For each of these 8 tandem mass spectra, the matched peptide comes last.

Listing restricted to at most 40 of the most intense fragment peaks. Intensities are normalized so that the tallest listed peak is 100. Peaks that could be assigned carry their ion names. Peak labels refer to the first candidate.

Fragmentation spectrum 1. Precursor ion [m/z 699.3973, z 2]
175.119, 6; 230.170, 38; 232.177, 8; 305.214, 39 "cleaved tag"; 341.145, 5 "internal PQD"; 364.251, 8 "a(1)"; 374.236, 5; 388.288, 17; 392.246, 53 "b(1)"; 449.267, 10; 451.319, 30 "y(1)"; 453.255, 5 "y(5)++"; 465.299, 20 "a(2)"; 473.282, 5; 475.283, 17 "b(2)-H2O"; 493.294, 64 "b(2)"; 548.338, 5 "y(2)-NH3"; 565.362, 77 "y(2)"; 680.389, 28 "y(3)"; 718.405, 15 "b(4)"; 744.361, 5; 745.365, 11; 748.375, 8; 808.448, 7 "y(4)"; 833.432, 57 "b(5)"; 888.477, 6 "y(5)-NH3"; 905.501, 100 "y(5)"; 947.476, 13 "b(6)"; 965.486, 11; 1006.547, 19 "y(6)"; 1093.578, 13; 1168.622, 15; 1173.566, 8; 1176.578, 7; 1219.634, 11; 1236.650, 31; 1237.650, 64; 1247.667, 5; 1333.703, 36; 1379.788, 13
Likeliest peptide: [TMTpro]-STPQDNK[TMTpro]
Match confidence: firm
Backbone bonds with an ion: 6 of 6
Precursor neutral mass: 1396.780 Da

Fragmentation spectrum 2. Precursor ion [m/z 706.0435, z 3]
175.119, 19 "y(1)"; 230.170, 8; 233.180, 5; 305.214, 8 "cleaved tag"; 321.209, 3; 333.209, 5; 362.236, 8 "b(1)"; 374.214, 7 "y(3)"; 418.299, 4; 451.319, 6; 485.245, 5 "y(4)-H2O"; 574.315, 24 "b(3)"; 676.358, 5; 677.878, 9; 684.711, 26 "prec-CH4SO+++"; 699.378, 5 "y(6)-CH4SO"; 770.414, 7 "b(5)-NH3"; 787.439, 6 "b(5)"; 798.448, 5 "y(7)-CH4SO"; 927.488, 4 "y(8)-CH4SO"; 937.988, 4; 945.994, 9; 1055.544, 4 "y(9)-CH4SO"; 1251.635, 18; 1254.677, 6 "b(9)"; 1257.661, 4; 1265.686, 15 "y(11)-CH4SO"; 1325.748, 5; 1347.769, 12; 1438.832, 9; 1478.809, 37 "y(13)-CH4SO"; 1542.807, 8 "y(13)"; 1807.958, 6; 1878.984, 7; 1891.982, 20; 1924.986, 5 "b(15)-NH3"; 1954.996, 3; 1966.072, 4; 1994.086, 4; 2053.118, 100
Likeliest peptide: [TMTpro]-GPDGRPLQEVIM[Oxidation]EQAR
Match confidence: good
Backbone bonds with an ion: 6 of 15
Precursor neutral mass: 2115.109 Da

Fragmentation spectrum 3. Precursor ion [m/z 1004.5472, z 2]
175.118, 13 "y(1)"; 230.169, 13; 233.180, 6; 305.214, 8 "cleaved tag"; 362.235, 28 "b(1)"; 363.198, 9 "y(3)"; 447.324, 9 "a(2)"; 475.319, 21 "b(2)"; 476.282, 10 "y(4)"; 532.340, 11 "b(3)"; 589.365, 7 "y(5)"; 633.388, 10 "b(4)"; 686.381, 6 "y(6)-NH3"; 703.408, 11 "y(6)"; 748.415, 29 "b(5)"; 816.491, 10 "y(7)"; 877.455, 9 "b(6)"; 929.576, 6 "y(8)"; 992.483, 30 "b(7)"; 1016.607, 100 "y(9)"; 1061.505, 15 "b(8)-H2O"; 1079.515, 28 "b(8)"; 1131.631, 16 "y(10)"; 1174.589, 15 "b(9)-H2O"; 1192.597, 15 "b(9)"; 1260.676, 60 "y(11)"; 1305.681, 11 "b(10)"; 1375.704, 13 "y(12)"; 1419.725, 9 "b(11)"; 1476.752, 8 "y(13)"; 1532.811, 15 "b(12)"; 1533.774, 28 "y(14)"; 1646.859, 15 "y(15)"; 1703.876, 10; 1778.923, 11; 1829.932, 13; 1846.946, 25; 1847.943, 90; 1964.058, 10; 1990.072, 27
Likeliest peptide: [TMTpro]-GLGTDEDSILNLLTSR
Match confidence: firm
Backbone bonds with an ion: 14 of 15
Precursor neutral mass: 2007.080 Da

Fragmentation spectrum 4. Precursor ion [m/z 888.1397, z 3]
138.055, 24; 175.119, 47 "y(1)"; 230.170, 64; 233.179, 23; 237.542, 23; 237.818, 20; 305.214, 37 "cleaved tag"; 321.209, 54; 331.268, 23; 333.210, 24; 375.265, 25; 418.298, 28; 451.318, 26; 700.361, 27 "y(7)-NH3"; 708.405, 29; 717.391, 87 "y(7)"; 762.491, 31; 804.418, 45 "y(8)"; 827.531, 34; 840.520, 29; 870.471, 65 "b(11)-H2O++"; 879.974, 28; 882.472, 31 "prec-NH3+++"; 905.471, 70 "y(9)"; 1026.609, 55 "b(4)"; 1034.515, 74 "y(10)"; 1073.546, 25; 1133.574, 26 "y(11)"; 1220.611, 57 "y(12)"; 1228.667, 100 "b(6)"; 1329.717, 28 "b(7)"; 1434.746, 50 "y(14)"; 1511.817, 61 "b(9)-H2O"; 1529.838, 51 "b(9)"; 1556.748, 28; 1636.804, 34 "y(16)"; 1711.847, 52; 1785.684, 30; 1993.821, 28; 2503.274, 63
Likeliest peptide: [TMTpro]-SK[TMTpro]SDSDTLSVETSPSSVATR
Match confidence: firm
Backbone bonds with an ion: 10 of 19
Precursor neutral mass: 2661.397 Da

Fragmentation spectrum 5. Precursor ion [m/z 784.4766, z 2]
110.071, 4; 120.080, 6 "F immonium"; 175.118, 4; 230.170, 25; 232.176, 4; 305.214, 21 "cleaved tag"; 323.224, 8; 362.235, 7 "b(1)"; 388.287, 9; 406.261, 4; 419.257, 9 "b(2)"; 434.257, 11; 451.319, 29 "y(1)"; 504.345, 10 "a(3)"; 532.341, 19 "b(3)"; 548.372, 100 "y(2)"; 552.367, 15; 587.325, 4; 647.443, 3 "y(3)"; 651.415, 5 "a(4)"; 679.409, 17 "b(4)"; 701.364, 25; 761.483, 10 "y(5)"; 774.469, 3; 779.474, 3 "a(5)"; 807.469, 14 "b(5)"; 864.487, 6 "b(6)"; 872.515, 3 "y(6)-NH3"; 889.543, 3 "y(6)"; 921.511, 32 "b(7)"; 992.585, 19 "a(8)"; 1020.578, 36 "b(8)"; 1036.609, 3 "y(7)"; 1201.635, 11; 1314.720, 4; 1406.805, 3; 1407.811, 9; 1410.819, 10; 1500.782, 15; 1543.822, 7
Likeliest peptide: [TMTpro]-GGLFQGGVPK[TMTpro]
Match confidence: firm
Backbone bonds with an ion: 9 of 9
Precursor neutral mass: 1566.939 Da

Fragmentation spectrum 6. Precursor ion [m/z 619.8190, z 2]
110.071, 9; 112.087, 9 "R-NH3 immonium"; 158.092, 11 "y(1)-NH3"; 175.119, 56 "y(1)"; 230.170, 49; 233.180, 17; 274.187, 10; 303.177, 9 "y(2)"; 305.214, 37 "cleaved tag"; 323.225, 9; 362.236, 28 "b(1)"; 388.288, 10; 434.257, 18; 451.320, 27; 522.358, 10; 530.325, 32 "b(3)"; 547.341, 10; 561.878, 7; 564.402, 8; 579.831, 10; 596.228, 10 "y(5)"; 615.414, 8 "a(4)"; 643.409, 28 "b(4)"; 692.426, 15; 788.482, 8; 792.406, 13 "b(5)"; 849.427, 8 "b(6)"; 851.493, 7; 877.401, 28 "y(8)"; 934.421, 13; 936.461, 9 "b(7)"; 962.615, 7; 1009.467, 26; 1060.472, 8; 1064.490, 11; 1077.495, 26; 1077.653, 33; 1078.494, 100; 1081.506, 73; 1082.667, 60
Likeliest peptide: [+304.2071]-GPALC[+45.9877]GSQR
Match confidence: good
Precursor neutral mass: 1237.623 Da

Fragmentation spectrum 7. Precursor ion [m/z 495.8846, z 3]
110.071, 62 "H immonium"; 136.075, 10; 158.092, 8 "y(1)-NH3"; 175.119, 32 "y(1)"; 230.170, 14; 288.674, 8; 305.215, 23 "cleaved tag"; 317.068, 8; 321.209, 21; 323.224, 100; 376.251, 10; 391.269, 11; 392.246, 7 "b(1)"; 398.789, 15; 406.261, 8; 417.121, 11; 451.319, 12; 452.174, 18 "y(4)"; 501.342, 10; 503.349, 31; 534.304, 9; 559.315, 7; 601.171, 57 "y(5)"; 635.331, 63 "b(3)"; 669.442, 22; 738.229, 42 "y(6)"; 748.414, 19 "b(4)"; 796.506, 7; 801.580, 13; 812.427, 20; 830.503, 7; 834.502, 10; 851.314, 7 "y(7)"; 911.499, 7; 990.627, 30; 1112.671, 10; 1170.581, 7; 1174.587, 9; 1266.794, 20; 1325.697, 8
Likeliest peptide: [+304.2071]-SQDLHC[+45.9877]GAC[+45.9877]R
Match confidence: good
Precursor neutral mass: 1484.632 Da

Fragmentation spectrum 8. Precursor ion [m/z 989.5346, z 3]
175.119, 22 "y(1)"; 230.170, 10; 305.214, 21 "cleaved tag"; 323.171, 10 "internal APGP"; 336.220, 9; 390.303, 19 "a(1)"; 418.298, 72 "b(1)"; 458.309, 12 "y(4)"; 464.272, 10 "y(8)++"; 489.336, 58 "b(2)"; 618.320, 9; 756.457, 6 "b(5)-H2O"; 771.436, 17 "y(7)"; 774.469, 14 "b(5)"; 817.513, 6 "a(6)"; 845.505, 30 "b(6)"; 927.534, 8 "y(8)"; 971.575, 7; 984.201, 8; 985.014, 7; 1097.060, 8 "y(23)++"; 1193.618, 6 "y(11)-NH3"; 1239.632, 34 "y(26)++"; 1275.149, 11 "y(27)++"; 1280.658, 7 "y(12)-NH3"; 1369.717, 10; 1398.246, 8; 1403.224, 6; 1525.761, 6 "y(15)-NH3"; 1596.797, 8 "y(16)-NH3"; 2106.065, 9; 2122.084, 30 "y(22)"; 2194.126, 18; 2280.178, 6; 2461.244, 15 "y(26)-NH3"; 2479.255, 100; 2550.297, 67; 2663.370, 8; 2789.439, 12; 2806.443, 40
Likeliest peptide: [TMTpro]-LAPTSAPGPASVASSASGPERPSEAVLR
Match confidence: good
Backbone bonds with an ion: 8 of 27
Precursor neutral mass: 2965.582 Da

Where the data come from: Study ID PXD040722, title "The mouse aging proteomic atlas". Organism of origin: Mus musculus. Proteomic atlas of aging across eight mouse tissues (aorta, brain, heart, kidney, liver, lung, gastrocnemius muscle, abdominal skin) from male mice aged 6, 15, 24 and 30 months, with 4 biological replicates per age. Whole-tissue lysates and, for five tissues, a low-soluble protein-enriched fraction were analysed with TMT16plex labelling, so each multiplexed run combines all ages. Enzyme used for proteolysis: trypsin. Analysis was carried out on Orbitrap Fusion Lumos.